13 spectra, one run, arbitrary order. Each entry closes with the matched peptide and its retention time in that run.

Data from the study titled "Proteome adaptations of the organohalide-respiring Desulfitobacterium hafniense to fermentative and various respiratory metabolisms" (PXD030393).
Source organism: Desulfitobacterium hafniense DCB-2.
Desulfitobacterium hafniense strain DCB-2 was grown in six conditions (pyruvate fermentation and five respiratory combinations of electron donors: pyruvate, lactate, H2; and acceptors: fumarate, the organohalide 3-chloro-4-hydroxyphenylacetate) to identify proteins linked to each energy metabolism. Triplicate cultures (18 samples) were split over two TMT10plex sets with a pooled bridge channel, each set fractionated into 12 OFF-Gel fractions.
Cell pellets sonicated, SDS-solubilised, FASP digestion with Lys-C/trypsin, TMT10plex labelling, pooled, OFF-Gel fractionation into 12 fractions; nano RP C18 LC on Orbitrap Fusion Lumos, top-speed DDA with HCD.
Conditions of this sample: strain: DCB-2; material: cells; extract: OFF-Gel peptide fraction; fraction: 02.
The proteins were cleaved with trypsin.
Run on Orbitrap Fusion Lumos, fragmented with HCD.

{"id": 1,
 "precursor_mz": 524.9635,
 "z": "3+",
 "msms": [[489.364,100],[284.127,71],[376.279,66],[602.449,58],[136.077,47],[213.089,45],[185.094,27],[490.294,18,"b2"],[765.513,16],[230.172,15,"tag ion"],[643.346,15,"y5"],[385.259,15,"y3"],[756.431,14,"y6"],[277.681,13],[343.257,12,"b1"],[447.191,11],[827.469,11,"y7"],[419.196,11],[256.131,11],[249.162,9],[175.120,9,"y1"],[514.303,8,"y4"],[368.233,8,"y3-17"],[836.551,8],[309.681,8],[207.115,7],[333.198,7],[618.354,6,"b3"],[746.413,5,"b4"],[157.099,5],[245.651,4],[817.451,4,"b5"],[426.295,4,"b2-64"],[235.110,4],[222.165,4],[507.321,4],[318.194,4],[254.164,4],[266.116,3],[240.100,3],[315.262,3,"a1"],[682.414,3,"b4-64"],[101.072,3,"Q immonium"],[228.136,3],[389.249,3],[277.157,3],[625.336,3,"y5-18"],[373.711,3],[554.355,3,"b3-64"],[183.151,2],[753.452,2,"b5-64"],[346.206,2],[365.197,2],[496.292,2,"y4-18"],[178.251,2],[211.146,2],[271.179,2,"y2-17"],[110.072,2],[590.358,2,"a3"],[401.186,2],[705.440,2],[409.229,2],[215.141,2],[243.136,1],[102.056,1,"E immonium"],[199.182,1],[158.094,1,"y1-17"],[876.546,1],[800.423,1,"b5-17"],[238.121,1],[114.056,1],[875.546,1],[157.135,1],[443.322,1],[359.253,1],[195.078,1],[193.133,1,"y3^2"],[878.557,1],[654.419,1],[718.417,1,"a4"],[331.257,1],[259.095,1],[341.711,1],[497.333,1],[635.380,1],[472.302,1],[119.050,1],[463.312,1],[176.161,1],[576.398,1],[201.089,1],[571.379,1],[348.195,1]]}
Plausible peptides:
  [TMT6plex]-IM[Oxidation]QQALEEPLR (confidence 99%)
Elution time: 79.1 minutes

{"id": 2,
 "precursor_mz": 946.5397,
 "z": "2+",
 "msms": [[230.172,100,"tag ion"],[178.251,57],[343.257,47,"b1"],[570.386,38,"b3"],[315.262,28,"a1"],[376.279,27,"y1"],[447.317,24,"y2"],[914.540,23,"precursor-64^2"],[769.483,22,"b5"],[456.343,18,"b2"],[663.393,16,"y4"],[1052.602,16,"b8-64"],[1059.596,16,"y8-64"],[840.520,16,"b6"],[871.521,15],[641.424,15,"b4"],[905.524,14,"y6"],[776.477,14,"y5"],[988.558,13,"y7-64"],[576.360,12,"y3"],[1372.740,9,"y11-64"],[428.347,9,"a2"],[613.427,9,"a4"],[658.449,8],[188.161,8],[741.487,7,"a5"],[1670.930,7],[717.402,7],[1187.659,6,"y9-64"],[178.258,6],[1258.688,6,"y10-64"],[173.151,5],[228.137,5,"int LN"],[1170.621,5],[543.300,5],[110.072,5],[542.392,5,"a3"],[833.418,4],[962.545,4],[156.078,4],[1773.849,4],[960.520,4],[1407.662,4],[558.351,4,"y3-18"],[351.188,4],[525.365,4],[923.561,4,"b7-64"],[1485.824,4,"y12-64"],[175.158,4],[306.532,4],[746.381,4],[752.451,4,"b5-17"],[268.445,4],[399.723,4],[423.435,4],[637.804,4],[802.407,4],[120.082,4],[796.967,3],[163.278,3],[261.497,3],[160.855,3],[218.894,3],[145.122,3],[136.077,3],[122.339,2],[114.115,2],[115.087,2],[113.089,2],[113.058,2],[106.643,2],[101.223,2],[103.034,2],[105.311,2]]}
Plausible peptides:
  [TMT6plex]-LLNAQAM[Oxidation]ELSEAK[TMT6plex] (confidence 99%)
Elution time: 87.8 minutes

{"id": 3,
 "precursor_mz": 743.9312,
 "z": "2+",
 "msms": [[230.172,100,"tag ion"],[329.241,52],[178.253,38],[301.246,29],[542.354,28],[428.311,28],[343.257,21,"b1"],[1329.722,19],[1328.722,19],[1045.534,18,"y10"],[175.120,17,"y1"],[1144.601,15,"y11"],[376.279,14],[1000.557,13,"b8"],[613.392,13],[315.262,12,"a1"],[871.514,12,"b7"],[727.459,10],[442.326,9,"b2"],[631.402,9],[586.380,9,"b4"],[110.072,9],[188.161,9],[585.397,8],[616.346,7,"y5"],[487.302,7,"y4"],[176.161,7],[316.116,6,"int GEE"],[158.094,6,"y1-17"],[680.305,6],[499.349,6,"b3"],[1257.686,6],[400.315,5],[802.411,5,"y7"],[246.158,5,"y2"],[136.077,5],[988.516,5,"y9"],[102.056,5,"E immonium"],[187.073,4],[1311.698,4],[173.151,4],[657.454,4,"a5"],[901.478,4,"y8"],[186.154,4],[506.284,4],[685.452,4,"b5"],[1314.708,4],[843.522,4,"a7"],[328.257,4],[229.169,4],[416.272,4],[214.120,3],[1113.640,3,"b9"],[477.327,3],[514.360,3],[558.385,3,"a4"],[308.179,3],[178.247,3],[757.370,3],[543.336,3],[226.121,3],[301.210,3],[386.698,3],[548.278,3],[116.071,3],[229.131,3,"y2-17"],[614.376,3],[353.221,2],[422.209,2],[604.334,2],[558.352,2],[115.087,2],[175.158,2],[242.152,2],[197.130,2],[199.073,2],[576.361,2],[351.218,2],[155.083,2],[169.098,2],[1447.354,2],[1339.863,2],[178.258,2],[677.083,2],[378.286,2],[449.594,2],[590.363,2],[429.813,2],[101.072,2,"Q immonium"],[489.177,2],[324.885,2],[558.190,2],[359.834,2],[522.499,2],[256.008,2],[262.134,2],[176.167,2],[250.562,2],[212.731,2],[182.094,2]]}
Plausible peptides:
  [TMT6plex]-LVGSVGEELQAR (confidence 99%)
Elution time: 84.5 minutes

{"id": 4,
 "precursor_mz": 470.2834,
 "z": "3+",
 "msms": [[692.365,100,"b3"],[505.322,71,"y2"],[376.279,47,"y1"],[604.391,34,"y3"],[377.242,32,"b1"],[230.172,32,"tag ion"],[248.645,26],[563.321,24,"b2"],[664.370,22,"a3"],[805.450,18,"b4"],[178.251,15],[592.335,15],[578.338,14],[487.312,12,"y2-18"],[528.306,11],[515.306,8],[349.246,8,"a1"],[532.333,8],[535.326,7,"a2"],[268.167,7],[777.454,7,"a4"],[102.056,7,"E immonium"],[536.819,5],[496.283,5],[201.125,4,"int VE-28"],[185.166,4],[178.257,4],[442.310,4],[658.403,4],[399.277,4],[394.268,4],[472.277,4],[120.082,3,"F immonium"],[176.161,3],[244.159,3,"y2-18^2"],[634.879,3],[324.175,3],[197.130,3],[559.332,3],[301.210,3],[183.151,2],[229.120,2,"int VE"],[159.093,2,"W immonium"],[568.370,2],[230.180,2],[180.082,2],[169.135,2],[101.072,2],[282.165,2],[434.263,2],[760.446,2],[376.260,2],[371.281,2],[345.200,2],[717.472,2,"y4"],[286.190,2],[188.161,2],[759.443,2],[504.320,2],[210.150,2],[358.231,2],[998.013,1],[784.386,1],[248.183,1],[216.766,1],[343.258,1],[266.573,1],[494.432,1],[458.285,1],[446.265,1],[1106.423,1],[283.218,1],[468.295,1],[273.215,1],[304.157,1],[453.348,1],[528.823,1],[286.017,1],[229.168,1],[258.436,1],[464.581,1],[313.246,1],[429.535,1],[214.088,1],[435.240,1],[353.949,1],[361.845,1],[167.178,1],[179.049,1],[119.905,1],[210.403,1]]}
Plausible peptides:
  [TMT6plex]-FWEIVEK[TMT6plex] (confidence 99%)
Elution time: 107.9 minutes

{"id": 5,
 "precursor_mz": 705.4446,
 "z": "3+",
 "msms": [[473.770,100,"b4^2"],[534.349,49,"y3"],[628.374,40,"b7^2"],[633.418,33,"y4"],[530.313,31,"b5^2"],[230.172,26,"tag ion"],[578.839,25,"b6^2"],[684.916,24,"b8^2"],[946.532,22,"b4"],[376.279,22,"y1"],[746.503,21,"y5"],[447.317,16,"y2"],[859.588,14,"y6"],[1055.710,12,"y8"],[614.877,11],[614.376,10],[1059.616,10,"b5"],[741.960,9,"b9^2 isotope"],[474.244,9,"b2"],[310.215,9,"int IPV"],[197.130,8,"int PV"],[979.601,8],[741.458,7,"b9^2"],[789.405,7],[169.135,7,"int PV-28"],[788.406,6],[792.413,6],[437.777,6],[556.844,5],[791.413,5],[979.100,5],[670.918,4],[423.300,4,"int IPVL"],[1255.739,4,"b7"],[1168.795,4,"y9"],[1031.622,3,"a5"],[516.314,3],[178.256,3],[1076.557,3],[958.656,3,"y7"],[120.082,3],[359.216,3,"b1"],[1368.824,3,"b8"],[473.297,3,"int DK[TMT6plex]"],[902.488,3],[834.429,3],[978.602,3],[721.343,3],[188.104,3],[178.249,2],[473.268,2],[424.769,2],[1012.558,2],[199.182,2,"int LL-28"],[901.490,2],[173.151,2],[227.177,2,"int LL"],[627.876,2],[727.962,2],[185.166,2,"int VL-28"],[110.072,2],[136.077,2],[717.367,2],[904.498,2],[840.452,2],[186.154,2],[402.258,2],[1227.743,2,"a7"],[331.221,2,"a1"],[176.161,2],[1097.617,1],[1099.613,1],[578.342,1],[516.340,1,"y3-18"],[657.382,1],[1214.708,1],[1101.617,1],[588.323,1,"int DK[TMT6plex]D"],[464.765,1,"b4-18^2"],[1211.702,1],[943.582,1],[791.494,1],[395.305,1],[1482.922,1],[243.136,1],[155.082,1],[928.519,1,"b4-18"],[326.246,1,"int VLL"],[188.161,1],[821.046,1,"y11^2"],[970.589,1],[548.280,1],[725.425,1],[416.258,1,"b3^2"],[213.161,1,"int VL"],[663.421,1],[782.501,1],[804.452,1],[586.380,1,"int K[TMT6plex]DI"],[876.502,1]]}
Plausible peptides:
  [TMT6plex]-EDK[TMT6plex]DIPVLLVSAK[TMT6plex] (confidence 99%)
Elution time: 99.1 minutes

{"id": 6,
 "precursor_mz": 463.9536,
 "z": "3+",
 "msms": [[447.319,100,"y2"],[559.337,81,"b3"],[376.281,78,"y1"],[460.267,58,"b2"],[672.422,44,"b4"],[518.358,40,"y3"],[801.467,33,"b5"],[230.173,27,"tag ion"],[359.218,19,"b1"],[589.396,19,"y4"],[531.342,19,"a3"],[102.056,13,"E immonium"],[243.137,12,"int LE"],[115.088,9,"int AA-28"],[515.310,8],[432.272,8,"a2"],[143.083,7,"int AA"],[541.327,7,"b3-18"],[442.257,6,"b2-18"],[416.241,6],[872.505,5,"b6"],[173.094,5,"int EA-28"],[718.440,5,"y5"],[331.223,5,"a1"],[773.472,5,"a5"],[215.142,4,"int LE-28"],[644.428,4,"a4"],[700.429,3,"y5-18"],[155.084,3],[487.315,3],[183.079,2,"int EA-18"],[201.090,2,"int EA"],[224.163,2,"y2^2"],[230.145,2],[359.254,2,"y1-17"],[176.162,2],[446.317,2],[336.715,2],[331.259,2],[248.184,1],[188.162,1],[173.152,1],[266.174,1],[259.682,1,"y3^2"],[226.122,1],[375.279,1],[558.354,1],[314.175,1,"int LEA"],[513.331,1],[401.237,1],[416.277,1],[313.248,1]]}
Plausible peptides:
  [TMT6plex]-ETVLEAAAK[TMT6plex] (confidence 99%)
Elution time: 78.0 minutes

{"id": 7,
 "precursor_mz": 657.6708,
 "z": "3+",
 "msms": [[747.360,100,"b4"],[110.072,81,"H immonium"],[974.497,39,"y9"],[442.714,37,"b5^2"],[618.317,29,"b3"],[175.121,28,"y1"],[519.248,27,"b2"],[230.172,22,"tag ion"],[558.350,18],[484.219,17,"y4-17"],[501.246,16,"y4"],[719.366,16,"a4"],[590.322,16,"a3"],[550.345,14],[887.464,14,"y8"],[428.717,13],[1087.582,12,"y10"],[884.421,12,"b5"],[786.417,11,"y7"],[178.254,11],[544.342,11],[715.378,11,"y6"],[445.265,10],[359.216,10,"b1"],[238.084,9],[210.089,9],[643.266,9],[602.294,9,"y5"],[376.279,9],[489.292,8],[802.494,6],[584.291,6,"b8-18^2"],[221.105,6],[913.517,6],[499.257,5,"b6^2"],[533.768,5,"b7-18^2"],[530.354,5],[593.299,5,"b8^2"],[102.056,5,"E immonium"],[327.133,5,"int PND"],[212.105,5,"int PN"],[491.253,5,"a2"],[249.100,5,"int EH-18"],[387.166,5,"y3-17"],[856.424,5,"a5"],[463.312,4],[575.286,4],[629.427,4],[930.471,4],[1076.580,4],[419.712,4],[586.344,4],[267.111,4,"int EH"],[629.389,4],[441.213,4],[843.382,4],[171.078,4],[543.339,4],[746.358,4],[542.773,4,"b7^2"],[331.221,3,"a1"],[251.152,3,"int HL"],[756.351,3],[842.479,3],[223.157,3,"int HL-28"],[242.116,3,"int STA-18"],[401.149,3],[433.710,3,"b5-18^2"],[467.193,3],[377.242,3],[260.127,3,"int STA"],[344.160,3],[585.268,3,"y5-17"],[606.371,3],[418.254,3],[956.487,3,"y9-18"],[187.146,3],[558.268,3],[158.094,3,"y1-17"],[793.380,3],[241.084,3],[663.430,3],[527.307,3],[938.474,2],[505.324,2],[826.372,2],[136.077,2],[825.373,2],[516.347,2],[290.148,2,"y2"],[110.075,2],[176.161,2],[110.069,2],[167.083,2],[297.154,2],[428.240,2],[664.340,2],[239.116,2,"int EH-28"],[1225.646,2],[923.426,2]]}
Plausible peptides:
  [TMT6plex]-EC[Carbamidomethyl]VEHLSTALTPNDR (confidence 99%)
Elution time: 72.5 minutes

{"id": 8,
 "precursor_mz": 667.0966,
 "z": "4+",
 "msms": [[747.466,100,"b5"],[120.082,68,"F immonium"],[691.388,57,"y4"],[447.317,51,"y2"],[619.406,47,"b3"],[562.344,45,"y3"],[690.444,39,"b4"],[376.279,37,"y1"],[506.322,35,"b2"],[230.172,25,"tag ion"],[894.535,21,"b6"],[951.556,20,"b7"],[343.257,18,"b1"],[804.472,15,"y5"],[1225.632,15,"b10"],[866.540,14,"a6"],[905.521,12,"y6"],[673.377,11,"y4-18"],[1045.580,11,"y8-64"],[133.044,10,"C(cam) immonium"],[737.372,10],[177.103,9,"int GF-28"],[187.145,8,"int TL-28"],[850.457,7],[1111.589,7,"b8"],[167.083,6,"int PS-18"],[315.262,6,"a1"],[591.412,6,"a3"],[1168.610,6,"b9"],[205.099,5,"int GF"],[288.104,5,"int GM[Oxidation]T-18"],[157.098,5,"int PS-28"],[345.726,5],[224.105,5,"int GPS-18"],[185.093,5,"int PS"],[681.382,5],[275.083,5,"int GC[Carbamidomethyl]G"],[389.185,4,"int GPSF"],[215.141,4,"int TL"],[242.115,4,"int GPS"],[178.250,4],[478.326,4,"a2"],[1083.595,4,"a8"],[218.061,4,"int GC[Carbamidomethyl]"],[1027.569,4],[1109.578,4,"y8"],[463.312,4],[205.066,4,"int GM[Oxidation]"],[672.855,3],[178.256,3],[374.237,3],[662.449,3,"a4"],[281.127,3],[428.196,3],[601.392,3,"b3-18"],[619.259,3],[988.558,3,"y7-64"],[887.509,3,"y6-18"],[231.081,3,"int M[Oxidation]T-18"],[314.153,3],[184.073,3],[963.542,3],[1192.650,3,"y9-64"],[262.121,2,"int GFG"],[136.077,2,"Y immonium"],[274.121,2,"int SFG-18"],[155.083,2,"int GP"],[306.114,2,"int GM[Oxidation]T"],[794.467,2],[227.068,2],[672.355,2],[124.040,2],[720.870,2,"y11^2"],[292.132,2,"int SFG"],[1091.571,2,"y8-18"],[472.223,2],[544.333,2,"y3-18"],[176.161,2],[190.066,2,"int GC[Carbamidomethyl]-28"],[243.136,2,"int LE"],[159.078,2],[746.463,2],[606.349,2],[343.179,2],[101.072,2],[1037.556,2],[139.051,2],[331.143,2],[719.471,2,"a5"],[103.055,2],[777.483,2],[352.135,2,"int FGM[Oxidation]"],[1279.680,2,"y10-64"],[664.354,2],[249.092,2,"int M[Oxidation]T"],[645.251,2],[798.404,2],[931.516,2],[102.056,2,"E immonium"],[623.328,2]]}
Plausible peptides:
  [TMT6plex]-LYLAGFGC[Carbamidomethyl]GGPSFGM[Oxidation]TLEDAK[TMT6plex] (confidence 99%)
Elution time: 115.8 minutes

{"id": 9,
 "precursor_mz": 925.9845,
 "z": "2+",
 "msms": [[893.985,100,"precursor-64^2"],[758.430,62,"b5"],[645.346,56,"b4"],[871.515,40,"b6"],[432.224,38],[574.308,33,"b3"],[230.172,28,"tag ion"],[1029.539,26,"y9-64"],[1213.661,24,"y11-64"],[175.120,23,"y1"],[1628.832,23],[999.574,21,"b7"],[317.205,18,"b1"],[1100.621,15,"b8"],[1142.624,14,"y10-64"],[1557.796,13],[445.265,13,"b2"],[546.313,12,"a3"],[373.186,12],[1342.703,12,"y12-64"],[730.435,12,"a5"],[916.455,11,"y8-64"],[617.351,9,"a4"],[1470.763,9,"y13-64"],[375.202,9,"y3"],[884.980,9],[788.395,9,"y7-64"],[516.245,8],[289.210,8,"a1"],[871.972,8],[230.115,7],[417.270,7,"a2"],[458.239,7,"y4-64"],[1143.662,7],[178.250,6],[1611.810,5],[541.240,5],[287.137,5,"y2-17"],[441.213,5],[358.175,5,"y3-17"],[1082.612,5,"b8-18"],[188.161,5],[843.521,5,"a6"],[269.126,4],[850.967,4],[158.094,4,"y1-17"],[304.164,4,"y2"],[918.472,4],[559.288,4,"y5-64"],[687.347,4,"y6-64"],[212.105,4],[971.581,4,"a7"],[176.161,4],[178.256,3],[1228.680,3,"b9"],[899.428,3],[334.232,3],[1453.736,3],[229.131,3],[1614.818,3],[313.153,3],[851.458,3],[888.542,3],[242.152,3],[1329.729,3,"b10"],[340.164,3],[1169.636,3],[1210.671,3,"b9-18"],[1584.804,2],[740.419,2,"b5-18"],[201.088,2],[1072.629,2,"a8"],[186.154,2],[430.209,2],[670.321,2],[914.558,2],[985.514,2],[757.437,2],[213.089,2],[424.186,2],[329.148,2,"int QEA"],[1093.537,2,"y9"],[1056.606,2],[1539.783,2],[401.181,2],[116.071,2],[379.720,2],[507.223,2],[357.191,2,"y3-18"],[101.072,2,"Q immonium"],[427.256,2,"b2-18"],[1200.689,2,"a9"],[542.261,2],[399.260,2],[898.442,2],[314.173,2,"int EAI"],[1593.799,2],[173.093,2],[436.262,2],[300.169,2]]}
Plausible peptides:
  [TMT6plex]-SQEAIIQTQTM[Oxidation]AER (confidence 99%)
Elution time: 64.9 minutes

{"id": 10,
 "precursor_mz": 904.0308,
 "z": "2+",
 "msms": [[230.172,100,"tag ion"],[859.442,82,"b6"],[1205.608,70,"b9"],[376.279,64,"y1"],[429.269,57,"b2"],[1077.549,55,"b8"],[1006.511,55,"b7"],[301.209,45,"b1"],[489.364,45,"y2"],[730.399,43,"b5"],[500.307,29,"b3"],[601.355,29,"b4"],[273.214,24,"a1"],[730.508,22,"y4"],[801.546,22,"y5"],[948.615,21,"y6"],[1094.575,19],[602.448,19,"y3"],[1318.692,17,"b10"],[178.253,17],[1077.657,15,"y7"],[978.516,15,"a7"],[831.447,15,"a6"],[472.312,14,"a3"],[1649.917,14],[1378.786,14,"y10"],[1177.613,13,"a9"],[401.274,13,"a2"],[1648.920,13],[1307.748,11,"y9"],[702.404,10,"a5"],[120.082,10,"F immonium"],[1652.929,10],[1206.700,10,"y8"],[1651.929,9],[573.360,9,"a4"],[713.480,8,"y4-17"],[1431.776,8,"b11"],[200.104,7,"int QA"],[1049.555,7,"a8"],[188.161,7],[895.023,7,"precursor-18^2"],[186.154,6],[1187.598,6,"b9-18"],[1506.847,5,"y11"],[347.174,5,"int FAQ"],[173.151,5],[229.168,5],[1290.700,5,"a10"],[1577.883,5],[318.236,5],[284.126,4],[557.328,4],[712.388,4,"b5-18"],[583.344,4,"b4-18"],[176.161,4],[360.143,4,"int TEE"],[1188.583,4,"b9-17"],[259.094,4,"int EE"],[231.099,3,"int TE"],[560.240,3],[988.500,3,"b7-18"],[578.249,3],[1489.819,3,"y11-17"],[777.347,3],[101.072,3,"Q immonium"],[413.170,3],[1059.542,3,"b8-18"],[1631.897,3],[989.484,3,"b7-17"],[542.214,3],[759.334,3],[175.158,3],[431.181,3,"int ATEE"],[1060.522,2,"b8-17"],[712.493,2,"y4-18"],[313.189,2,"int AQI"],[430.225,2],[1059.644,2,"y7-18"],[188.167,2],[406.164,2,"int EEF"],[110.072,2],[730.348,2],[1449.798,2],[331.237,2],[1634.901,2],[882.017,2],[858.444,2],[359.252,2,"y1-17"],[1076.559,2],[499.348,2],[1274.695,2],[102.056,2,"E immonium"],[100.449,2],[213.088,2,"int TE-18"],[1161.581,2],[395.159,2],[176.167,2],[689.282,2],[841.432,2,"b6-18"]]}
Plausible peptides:
  [TMT6plex]-AQATEEFAQILK[TMT6plex] (confidence 99%)
Elution time: 100.7 minutes

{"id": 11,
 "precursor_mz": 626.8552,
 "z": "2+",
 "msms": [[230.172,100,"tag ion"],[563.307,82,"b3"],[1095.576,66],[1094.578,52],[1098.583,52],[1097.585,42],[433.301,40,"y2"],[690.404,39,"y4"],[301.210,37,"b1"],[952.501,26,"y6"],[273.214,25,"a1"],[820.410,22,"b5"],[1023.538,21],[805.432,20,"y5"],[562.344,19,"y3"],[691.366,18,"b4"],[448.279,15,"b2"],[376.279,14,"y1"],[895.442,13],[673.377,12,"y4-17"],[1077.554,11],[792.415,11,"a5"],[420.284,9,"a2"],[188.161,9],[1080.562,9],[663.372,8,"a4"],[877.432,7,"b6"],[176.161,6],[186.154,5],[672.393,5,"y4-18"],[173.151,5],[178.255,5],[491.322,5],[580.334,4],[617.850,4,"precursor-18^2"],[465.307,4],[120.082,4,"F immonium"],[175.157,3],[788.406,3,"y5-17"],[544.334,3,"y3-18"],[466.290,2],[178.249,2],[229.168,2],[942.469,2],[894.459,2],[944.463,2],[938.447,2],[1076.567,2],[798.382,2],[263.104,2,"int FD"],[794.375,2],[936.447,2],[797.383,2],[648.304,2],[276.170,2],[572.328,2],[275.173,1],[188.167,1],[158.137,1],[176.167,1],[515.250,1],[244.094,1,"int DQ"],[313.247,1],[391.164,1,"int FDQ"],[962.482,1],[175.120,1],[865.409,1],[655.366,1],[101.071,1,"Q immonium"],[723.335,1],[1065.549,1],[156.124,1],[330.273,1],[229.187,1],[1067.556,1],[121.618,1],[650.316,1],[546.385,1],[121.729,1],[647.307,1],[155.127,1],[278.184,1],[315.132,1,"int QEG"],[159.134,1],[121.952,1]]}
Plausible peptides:
  [TMT6plex]-AFDQEGK[TMT6plex] (confidence 99%)
Elution time: 63.5 minutes

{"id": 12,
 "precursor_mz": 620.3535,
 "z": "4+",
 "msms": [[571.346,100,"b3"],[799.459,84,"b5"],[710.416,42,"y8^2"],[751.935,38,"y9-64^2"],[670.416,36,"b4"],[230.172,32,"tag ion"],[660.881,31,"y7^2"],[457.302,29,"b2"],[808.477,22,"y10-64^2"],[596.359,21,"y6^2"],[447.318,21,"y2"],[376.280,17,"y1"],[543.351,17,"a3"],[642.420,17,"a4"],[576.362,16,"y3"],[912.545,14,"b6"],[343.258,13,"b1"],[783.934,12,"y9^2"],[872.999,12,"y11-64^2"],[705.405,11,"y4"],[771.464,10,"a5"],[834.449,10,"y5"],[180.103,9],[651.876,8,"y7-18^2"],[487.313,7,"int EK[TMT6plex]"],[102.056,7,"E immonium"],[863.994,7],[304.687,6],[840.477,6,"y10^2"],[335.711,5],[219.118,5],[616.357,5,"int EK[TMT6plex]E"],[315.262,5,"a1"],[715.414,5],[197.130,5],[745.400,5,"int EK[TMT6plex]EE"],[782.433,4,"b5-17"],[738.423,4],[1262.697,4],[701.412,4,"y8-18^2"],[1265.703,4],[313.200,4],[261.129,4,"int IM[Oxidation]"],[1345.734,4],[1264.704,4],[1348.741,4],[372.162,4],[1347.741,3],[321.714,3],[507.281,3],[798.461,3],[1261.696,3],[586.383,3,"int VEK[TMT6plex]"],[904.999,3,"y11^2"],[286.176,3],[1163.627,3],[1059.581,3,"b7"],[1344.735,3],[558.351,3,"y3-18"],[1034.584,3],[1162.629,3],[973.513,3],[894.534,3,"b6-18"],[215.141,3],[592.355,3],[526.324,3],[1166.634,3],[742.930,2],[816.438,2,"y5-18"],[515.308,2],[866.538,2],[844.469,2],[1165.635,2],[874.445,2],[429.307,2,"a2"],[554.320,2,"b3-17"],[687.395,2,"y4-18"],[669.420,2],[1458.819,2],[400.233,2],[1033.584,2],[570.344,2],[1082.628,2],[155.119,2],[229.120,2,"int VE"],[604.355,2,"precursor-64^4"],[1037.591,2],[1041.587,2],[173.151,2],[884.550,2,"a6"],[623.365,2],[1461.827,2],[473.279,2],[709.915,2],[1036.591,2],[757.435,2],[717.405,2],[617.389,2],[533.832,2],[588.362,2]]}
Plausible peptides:
  [TMT6plex]-LNNVEIM[Oxidation]VEK[TMT6plex]EEEAK[TMT6plex] (confidence 99%)
Elution time: 86.0 minutes

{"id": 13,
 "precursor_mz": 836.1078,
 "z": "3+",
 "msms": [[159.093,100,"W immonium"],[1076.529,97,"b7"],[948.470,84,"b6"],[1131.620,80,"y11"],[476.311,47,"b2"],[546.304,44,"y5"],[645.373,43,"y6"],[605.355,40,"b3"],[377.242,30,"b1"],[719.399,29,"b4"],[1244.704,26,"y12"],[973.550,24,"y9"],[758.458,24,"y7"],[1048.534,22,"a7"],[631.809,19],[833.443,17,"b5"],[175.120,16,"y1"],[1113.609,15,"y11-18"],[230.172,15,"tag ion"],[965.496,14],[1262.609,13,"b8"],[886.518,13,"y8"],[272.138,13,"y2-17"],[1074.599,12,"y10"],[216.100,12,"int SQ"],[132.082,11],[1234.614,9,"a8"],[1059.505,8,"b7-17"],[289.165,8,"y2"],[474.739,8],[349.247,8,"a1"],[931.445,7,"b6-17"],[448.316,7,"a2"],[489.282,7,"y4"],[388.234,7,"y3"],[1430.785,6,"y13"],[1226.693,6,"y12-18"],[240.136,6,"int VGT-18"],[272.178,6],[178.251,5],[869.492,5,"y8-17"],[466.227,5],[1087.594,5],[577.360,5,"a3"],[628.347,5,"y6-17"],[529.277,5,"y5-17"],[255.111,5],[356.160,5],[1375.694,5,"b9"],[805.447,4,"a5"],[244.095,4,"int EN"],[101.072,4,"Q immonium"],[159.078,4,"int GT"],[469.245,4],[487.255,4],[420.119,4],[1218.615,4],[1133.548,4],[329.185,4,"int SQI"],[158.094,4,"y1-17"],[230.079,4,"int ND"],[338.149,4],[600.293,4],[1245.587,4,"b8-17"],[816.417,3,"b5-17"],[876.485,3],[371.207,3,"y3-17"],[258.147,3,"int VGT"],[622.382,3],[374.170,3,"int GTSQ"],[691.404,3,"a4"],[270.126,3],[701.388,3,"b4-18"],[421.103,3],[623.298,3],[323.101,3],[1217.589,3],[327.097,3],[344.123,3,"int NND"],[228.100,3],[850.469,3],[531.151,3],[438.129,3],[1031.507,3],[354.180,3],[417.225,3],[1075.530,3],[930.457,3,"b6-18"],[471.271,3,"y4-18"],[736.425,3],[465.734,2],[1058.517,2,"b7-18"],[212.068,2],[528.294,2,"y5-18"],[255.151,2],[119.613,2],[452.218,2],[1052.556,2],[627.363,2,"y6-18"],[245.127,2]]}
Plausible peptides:
  [TMT6plex]-FVENNDQWLGTSQIVGTVNR (confidence 99%)
Elution time: 102.0 minutes